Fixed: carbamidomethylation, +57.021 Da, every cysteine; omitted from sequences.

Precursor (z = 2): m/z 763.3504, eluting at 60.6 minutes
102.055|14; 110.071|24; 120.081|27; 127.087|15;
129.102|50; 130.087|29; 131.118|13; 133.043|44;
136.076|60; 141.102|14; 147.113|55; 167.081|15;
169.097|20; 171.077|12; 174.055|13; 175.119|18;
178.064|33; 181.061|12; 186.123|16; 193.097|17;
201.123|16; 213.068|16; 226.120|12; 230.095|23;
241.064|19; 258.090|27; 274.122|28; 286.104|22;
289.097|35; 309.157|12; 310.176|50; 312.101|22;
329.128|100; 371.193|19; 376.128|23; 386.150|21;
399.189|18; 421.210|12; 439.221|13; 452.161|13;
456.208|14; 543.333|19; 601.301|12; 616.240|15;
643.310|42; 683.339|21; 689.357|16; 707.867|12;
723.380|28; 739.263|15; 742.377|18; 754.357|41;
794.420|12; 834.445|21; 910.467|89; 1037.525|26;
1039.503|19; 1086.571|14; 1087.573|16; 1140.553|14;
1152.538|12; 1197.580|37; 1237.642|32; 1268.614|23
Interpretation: CPAGTEPAVGFEYK
Reliability: near certain
Modified residues: only the fixed ones
Elemental formula: C68H100N16O22S
Intensity explained: 57%
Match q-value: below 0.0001
Precursor neutral mass: 1524.686 Da
Order not fixed by the main ion series: P7-A8, G10-F11
Fragment matches: y1 at 147.113, y2 at 310.176, y3 at 439.221, y5 at 643.310, y6 at 742.377, y8 at 910.467, y9 at 1039.503, y10 at 1140.553, y11 at 1197.580, y12 at 1268.614, y13++ at 683.339, b2 at 258.090, b3 at 329.128, b4 at 386.150, b6 at 616.240, y1-H2O at 129.102, y1-NH3 at 130.087, y3-H2O at 421.210, a1 at 133.043, a2 at 230.095, internal-PA-CO at 141.102, internal-PA at 169.097, internal-PAG at 226.120, internal-TEPA at 399.189, internal-PAGTE at 456.208, internal-PAVGFE at 601.301, immonium E at 102.055, immonium F at 120.081, immonium Y at 136.076

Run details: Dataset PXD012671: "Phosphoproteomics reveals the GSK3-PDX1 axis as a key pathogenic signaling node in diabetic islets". The study's record names Homo sapiens and Mus musculus. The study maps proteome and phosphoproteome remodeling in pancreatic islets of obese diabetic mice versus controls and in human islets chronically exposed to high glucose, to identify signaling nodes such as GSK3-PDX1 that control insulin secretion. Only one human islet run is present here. Experimental condition: material: pancreatic islets. The protease used was trypsin. MS2 spectra: HCD, acquired on Q Exactive.